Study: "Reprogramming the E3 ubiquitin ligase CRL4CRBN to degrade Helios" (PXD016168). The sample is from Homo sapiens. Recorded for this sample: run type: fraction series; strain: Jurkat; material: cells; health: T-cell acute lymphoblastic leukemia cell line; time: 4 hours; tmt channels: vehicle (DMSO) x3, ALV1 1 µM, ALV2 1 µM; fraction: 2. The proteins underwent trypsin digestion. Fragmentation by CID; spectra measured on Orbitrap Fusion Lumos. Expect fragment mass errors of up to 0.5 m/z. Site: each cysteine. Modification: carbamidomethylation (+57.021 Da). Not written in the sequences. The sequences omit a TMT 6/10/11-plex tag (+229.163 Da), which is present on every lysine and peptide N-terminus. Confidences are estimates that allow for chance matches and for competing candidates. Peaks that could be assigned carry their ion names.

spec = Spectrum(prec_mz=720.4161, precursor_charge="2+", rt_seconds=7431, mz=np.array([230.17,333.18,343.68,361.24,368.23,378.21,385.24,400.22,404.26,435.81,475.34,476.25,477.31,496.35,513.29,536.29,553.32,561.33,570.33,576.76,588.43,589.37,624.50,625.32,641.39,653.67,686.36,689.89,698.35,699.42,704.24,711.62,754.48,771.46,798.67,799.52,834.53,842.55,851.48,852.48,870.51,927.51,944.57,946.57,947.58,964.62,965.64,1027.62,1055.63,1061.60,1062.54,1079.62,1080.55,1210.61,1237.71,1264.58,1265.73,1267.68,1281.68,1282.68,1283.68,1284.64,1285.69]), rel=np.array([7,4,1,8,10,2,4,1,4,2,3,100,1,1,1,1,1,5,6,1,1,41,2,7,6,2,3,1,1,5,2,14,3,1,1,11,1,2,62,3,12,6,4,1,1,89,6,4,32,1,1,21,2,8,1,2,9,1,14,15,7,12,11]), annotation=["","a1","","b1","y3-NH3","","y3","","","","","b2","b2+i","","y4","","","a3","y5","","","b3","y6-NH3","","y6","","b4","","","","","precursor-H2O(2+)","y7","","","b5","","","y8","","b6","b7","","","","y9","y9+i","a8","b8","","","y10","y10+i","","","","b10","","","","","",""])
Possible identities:
* MDLPLAGQPLR: almost certain
Explained intensity: 78%
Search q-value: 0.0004
Observed mass: 1438.818 Da